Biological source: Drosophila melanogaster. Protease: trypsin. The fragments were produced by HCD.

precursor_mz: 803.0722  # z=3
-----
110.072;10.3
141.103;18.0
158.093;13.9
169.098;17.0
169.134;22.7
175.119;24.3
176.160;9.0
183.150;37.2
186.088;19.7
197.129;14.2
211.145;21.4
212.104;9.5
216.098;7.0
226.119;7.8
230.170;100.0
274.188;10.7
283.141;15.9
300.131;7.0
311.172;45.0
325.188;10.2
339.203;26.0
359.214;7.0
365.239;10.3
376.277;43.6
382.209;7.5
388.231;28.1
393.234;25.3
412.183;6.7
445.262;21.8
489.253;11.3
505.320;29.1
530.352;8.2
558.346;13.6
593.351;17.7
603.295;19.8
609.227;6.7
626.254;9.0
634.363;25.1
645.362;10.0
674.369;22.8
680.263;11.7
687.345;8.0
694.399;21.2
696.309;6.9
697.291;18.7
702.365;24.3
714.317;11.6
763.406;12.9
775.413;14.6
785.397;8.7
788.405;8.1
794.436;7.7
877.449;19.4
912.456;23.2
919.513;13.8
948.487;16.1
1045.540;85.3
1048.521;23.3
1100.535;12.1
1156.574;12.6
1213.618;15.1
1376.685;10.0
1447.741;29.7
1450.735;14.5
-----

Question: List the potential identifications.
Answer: NANNTGAAPVNPLQPANEEEK(+229.16), 0.99

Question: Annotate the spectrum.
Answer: 230.17: tag ion, 1045.54: y7, 311.17: internal PVN, 376.28: y1, 505.32: y2, 339.20: internal PLQ, 634.36: y3, 186.09: b2, 877.45: y5, 697.29: b8-NH3, 948.49: y6, 283.14: internal PAN, 158.09: a2, 763.41: y4, 1156.57: y8-NH3, 714.32: b8, 325.19: internal NPL, 626.25: b7-NH3, 382.21: y4²⁺, 300.13: b3, 696.31: b8-H2O, 412.18: internal PANE

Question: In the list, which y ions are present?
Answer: y1, y2, y3, y4, y5, y6 and y7.

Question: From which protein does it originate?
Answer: LD44914p (Dmel\CG1635, Q95TK5), residues 226 to 246.

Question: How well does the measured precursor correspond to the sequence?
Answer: -1.3 ppm, based on a calculated m/z of 803.0732.

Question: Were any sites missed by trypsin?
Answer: No missed cleavages.